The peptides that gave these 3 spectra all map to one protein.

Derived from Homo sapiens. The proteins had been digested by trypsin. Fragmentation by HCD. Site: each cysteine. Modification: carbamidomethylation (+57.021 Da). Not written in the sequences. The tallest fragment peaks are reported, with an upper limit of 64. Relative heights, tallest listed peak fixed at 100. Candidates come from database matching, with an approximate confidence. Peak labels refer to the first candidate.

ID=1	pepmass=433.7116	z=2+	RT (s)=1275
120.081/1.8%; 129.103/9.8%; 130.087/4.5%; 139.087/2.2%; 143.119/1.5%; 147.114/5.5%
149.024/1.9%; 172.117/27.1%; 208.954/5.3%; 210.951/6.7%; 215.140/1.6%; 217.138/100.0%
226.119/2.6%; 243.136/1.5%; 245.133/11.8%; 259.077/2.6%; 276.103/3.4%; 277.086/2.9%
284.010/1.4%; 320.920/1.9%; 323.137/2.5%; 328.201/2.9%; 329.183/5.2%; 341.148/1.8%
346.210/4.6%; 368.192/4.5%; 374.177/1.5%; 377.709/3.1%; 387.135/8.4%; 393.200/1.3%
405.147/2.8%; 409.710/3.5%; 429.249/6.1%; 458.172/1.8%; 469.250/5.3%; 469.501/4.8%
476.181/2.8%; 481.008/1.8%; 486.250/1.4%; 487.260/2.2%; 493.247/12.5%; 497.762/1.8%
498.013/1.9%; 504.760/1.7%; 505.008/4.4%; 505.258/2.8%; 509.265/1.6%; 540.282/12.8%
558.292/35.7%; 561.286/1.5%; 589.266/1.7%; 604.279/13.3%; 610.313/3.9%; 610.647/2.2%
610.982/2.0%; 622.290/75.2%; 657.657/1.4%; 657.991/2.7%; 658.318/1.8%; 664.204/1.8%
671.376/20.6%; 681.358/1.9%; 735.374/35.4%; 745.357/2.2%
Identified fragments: 147.114 -> y1 +K, 346.210 -> y3 +QA, 493.247 -> y4 +M(+15.99), 622.290 -> y5 +E, 735.374 -> y6 +I, 368.192 -> y6²⁺, 245.133 -> b2 +MI, 374.177 -> b3 +E, 129.103 -> y1-H2O, 130.087 -> y1-NH3, 328.201 -> y3-H2O, 329.183 -> y3-NH3, 429.249 -> y4-CH4SO, 558.292 -> y5-CH4SO, 604.279 -> y5-H2O, 671.376 -> y6-CH4SO, 217.138 -> a2, 215.140 -> int(IE-CO), 243.136 -> int(IE), 259.077 -> int(EM(+15.99)-H2O), 276.103 -> int(M(+15.99)Q), 277.086 -> int(EM(+15.99)), 387.135 -> int(EM(+15.99)Q-H2O), 405.147 -> int(EM(+15.99)Q), 476.181 -> int(EM(+15.99)QA)
Putative IDs:
1. MIEM(+15.99)QAK (99%)

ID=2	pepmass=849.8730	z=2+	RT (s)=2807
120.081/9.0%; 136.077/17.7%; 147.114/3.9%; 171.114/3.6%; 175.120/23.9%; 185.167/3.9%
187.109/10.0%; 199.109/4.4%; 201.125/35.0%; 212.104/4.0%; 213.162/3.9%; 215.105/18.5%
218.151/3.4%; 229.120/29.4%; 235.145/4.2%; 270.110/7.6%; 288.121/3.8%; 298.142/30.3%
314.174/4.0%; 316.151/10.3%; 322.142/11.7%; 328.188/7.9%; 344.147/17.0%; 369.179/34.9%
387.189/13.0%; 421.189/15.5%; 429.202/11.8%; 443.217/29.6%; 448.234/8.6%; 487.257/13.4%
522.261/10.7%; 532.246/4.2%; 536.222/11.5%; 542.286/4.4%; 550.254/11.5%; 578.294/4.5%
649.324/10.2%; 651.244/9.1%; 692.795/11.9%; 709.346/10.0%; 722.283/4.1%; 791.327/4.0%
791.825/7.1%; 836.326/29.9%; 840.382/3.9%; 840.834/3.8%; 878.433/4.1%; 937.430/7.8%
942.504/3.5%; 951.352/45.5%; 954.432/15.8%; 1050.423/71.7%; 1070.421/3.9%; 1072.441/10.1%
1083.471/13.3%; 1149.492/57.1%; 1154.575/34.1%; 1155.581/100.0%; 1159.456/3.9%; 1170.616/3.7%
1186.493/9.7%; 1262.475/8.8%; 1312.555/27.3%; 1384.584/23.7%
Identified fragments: 175.120 -> y1 +R, 421.189 -> y3 +MD, 536.222 -> y4 +D, 651.244 -> y5 +D, 722.283 -> y6 +A, 836.326 -> y7 +N, 951.352 -> y8 +N(+0.98), 1050.423 -> y9 +V, 1149.492 -> y10 +V, 1312.555 -> y11 +Y, 229.120 -> b2 +DL, 316.151 -> b3 +S, 387.189 -> b4 +A, 550.254 -> b5 +Y, 649.324 -> b6 +V, 298.142 -> b3-H2O, 369.179 -> b4-H2O, 532.246 -> b5-H2O, 201.125 -> a2, 522.261 -> a5, 187.109 -> int(VN(+0.98)-CO), 215.105 -> int(VN(+0.98)), 314.174 -> int(VVN(+0.98)), 322.142 -> int(SAY), 136.077 -> immonium Y
Putative IDs:
1. DLSAYVVN(+0.98)NADDMDR (98%)

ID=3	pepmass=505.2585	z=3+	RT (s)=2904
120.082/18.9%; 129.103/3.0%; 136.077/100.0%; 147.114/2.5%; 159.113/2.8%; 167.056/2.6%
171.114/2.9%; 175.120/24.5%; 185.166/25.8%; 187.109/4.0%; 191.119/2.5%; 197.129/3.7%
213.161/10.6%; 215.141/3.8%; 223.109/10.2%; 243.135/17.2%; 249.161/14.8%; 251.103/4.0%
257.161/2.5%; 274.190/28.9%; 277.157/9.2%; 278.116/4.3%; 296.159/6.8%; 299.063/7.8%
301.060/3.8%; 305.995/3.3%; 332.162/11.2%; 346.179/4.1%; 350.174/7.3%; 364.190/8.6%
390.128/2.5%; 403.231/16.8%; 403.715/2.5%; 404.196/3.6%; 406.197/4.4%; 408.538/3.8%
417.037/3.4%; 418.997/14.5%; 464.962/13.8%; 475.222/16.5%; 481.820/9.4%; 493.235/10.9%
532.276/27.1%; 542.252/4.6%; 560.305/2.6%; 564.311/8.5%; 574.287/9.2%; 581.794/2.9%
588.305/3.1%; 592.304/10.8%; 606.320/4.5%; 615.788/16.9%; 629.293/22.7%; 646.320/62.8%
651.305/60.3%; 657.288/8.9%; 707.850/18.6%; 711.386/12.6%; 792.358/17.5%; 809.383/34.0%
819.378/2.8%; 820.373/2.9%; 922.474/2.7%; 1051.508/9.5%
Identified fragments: 175.120 -> y1 +R, 274.190 -> y2 +V, 403.231 -> y3 +E, 532.276 -> y4 +E, 646.320 -> y5 +N, 809.383 -> y6 +Y, 922.474 -> y7 +I, 1051.508 -> y8 +E, 707.850 -> y11²⁺ +SYL, 187.109 -> b2 +VS, 350.174 -> b3 +Y, 592.304 -> b5 +LE, 257.161 -> y2-NH3, 629.293 -> y5-NH3, 792.358 -> y6-NH3, 332.162 -> b3-H2O, 574.287 -> b5-H2O, 159.113 -> a2, 564.311 -> a5, 215.141 -> int(LE-CO), 223.109 -> int(SY-CO), 243.135 -> int(LE), 249.161 -> int(YL-CO), 251.103 -> int(SY), 277.157 -> int(YL), 278.116 -> int(YN), 346.179 -> int(SYL-H2O), 364.190 -> int(SYL), 406.197 -> int(YLE), 493.235 -> int(SYLE), 136.077 -> immonium Y
Putative IDs:
1. VSYLEIYNEEVR (99%)

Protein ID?
Kinesin-like protein KIF3A (KIF3A, Q9Y496).

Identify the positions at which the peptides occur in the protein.
VSYLEIYNEEVR (147-158), DLSAYVVNNADDMDR (183-197), MIEMQAK (419-425).

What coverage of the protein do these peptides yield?
34 of 699 amino acid residues (5%).